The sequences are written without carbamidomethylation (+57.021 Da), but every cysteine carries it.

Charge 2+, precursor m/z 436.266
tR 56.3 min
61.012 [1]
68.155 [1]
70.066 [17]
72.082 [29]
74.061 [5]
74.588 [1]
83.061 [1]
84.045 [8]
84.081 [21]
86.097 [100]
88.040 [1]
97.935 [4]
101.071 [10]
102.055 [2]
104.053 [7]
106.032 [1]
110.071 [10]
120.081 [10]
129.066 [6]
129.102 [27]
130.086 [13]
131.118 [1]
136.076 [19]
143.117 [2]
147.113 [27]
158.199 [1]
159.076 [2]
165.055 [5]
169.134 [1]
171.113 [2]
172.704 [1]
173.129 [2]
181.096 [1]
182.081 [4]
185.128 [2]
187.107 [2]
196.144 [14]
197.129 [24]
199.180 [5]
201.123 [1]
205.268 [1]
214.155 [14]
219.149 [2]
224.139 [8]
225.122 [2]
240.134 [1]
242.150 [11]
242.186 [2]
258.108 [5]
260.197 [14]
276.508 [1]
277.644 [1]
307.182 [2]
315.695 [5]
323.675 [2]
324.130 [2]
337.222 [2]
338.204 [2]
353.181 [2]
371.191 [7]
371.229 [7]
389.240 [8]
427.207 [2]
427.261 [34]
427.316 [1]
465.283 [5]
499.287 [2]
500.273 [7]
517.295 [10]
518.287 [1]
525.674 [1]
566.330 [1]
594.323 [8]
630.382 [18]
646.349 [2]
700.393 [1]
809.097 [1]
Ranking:
* QILQEIK 0.50
* QLLQELK 0.50
Leucine and isoleucine cannot be told apart here.
Measured neutral mass: 870.517 Da
Labelled peaks for the first candidate:
86.097: imm L/I
427.261: precursor-H2O^2
129.102: y1-H2O
147.113: y1
84.081: imm K-NH3
630.382: y5
260.197: y2
214.155: a2
130.086: y1-NH3
242.150: b2
101.071: a1
517.295: y4
389.240: y3
84.045: imm E-H2O
594.323: b5-H2O
224.139: b2-H2O
371.229: y3-H2O
371.191: internal-LQE
500.273: y4-NH3
465.283: b4-H2O
258.108: internal-QE
315.695: y5^2
337.222: b3-H2O
102.055: imm E
353.181: internal-LQE-H2O
307.182: y5-NH3^2
499.287: y4-H2O
242.186: y2-H2O
338.204: b3-NH3
225.122: b2-NH3

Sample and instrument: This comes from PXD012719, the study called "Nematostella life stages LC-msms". The sample was prepared from Nematostella vectensis. Digestion of the proteins employed trypsin. Mass spectrometer: Q Exactive. Fragmentation method: HCD.